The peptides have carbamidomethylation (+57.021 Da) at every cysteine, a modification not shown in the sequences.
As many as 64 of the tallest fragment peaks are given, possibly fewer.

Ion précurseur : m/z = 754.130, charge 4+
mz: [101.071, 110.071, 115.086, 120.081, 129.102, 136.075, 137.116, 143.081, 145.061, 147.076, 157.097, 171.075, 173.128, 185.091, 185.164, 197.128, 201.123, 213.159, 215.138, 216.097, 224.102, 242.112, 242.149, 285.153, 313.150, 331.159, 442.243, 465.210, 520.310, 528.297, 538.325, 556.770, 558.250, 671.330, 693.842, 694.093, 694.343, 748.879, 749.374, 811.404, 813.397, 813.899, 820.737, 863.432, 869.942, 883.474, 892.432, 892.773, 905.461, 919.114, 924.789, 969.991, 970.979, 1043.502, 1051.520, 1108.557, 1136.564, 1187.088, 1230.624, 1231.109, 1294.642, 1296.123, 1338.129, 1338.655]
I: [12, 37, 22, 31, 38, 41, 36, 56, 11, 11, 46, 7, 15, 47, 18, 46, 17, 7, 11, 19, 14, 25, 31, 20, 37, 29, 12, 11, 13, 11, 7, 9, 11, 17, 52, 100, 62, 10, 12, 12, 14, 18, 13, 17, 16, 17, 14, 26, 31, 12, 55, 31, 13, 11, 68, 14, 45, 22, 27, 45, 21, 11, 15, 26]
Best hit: AAVPSGASTGIYEALELRDNDKTRYMGK
Probability correct: 0.99
Molecular formula: C129H209N37O44S; Calculated monoisotopic mass: 3012.4975 Da; Intensity explained: 62%; Bonds covered: 15 of 27; From protein: Alpha-enolase (ENO1, P06733); Species: Homo sapiens; Precursor neutral mass: 3012.491 Da; Order not fixed by the main ion series: G6-A7, G10-I11, L17-D19, N20-D21, K22-K28
Explained peaks:
- y25 4+ iso1, 694.093
- y17 2+, 1051.520
- y25 4+ iso2, 694.343
- b2, 143.081
- y25 3+, 924.789
- y25 4+, 693.842
- y19 2+, 1136.564
- Imm-Y, 136.075
- y1-H2O, 129.102
- int(PSGA), 313.150
- y16 2+, 969.991
- y15 2+, 905.461
- b3, 242.149
- y21 2+, 1230.624
- y24 3+ iso1, 892.773
- int(PSG), 242.112
- a2, 115.086
- y20 2+, 1187.088
- y23 2+, 1294.642
- int(SGA), 216.097
- y13 2+ iso1, 813.899
- y7, 883.474
- y23 3+, 863.432
- y14 2+, 869.942
- y24 2+, 1338.129
- y24 3+, 892.432
- int(PSG-H2O), 224.102
- y13 2+, 813.397
- y21 3+, 820.737
- y7 2+, 442.243
- y12 2+ iso1, 749.374
- y12 2+, 748.879
- y9 2+, 556.770

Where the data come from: organism=Homo sapiens. Conditions of this sample: material: cell lysate; method: SILAC, Q Exactive; silac pair: MCF-10A vs MCF-7. Cleavage enzyme: trypsin. Peptides were fragmented with HCD.